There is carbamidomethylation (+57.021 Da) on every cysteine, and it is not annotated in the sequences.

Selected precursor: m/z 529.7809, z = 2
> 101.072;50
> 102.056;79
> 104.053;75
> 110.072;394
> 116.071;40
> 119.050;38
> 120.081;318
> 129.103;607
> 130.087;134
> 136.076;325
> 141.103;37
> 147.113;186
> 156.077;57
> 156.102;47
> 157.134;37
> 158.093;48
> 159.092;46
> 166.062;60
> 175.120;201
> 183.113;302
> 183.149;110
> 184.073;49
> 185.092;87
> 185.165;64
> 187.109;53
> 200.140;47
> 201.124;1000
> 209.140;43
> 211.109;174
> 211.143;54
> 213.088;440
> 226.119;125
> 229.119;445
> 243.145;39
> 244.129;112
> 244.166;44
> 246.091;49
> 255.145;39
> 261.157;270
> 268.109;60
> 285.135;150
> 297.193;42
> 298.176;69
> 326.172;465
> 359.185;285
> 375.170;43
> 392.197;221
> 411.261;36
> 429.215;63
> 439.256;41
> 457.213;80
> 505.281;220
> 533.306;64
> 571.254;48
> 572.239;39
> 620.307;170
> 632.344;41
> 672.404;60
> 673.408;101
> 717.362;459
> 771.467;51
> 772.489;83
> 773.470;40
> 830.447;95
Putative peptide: EVLPDIMNK (0.99)
Modified residues: none; Monoisotopic mass: 1057.5478 Da; Explained intensity: 64%; Precursor neutral mass: 1057.547 Da
Labelled peaks:
> 101.072;50 [n/a]
> 102.056;79 [a1]
> 104.053;75 [imm(M)]
> 110.072;394 [n/a]
> 116.071;40 [n/a]
> 119.050;38 [n/a]
> 120.081;318 [n/a]
> 129.103;607 [y1-H2O]
> 130.087;134 [y1-NH3]
> 136.076;325 [n/a]
> 141.103;37 [n/a]
> 147.113;186 [y1]
> 156.077;57 [n/a]
> 156.102;47 [n/a]
> 157.134;37 [n/a]
> 158.093;48 [n/a]
> 159.092;46 [n/a]
> 166.062;60 [n/a]
> 175.120;201 [n/a]
> 183.113;302 [n/a]
> 183.149;110 [internal-LP-CO]
> 184.073;49 [n/a]
> 185.092;87 [internal-PD-CO]
> 185.165;64 [n/a]
> 187.109;53 [n/a]
> 200.140;47 [n/a]
> 201.124;1000 [a2]
> 209.140;43 [n/a]
> 211.109;174 [b2-H2O]
> 211.143;54 [internal-LP]
> 213.088;440 [internal-PD]
> 226.119;125 [n/a]
> 229.119;445 [b2]
> 243.145;39 [y2-H2O]
> 244.129;112 [y2-NH3]
> 244.166;44 [n/a]
> 246.091;49 [internal-MN]
> 255.145;39 [n/a]
> 261.157;270 [y2]
> 268.109;60 [n/a]
> 285.135;150 [n/a]
> 297.193;42 [n/a]
> 298.176;69 [n/a]
> 326.172;465 [internal-LPD]
> 359.185;285 [y6 2+]
> 375.170;43 [y3-NH3]
> 392.197;221 [y3]
> 411.261;36 [a4]
> 429.215;63 [n/a]
> 439.256;41 [b4]
> 457.213;80 [internal-PDIM]
> 505.281;220 [y4]
> 533.306;64 [n/a]
> 571.254;48 [internal-PDIMN]
> 572.239;39 [n/a]
> 620.307;170 [y5]
> 632.344;41 [n/a]
> 672.404;60 [n/a]
> 673.408;101 [n/a]
> 717.362;459 [y6]
> 771.467;51 [n/a]
> 772.489;83 [n/a]
> 773.470;40 [n/a]
> 830.447;95 [y7]

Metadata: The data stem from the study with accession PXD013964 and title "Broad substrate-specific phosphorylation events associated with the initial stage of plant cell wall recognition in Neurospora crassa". The sample material stems from Neurospora crassa. Recorded for this sample: strain: FGSC 2489; genotype: wild type; medium: Vogel's salts, pre-grown on 2% sucrose; treatment: D-xylose; dose: 2 mM; time: 2 minute. Proteolytic enzyme: trypsin. The instrument used was Q Exactive.